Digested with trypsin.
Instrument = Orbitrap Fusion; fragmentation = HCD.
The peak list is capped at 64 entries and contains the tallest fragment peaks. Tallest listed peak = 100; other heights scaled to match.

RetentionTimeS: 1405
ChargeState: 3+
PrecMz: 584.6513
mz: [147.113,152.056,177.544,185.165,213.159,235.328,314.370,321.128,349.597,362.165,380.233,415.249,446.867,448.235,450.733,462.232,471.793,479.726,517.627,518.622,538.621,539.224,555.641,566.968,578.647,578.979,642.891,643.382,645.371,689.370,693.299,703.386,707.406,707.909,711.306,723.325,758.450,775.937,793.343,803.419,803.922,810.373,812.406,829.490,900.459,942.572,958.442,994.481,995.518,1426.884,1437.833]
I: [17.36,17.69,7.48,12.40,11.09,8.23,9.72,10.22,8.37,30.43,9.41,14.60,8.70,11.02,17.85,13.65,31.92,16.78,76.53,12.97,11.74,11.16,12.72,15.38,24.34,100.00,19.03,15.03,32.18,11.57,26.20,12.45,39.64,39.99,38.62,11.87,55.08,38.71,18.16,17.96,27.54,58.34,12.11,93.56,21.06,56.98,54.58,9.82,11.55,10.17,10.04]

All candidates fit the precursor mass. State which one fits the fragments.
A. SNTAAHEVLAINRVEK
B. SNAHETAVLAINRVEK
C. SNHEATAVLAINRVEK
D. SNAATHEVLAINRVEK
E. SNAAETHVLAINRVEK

Selected: C, SNHEATAVLAINRVEK. Matching b and y ions: 14 for A, 15 for B, 17 for C, 14 for D and 14 for E.

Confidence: almost certain
Ions assigned: y1 = 147.113 | int VL-CO = 185.165 | int VL = 213.159 | b3-H2O = 321.128 | y7 2+ = 415.249 | b9 2+ = 462.232 | y8 2+ = 471.793 | y14 3+ = 517.627 | b5 = 539.224 | y15 3+ = 555.641 | precursor-H2O 3+ = 578.647 | precursor-NH3 3+ = 578.979 | y12 2+ = 642.891 | y5 = 645.371 | b13 2+ = 689.370 | b7-H2O = 693.299 | y13 2+ = 707.406 | y13 2+ isotope = 707.909 | b7 = 711.306 | y6 = 758.450 | y14 2+ = 775.937 | b8-NH3 = 793.343 | b15 2+ = 803.419 | b15 2+ isotope = 803.922 | b8 = 810.373 | y7 = 829.490 | y8 = 942.572 | b10 = 994.481